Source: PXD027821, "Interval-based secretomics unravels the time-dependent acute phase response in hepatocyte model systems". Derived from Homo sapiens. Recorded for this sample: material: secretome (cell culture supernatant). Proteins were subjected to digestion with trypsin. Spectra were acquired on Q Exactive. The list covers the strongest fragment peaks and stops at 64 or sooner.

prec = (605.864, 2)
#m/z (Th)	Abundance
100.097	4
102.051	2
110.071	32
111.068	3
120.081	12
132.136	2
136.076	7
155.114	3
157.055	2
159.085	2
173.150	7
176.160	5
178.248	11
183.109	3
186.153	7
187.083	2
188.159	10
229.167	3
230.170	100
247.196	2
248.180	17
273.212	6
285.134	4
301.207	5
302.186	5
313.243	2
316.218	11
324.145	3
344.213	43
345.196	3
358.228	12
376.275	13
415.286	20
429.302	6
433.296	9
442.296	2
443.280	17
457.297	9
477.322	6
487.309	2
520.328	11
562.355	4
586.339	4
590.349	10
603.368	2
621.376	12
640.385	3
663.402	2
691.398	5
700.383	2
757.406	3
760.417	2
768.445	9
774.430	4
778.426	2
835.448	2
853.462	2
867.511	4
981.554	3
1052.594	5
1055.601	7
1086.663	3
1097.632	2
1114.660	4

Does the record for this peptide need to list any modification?
Yes. Modification(s): a TMT 6/10/11-plex tag on the N-terminus and a TMT 6/10/11-plex tag on K7.

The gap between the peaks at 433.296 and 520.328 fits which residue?
Subtraction gives 87.032, which matches the residue mass of serine (S) (87.032).

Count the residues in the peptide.
A total of 7 residues.

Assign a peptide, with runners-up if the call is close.
(tmt)-NVFTSGK(tmt)
Reliability: 0.99

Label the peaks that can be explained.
[(376.275, "y1"), (433.296, "y2"), (520.328, "y3"), (621.376, "y4"), (768.445, "y5"), (867.511, "y6"), (344.213, "b1"), (443.280, "b2"), (590.349, "b3"), (691.398, "b4"), (778.426, "b5"), (835.448, "b6"), (603.368, "y4-H2O"), (302.186, "y4-H2O^2+"), (760.417, "b5-H2O"), (316.218, "a1"), (415.286, "a2"), (562.355, "a3"), (663.402, "a4"), (120.081, "Imm-F"), (230.170, "tag ion")]

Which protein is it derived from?
E3 ubiquitin-protein ligase TRIM4 (TRIM4, Q9C037), residues 373 to 379.

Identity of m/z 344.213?
At m/z 344.213 the ion is b1, which denotes the first residue (N), charge 1+.

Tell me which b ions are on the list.
b1, b2, b3, b4, b5 and b6.